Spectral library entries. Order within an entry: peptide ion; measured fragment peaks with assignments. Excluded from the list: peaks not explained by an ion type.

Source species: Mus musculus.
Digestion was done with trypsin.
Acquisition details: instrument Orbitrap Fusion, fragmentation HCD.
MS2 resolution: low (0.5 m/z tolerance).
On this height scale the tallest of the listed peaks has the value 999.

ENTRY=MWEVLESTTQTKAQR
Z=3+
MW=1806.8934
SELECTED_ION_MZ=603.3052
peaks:
Mz 159.08 | i 402 | ion immonium W
Mz 175.13 | i 170 | ion y1
Mz 290.15 | i 969 | ion a2
Mz 318.14 | i 524 | ion b2
Mz 374.20 | i 174 | ion y3
Mz 416.96 | i 137 | ion y7^2
Mz 447.13 | i 302 | ion b3
Mz 448.13 | i 94 | ion b3 M+1
Mz 467.42 | i 115 | ion y8^2
Mz 510.69 | i 231 | ion y9^2
Mz 575.47 | i 506 | ion y10^2
Mz 597.56 | i 164 | ion parent-H2O^3
Mz 632.04 | i 966 | ion y11^2
Mz 681.57 | i 746 | ion y12^2
Mz 731.35 | i 194 | ion y6
Mz 737.00 | i 382 | ion y13-H2O^2
Mz 746.12 | i 999 | ion y13^2
Mz 832.53 | i 240 | ion y7
Mz 839.19 | i 309 | ion y14^2
Mz 933.53 | i 187 | ion y8
Mz 934.66 | i 78 | ion y8 M+1
Mz 1020.57 | i 410 | ion y9
Mz 1021.54 | i 238 | ion y9 M+1
Mz 1132.52 | i 44 | ion y10-NH3
Mz 1149.54 | i 248 | ion y10
Mz 1150.62 | i 201 | ion y10 M+1
Mz 1262.71 | i 127 | ion y11
Mz 1263.67 | i 114 | ion y11 M+1
Posterior probability: 99%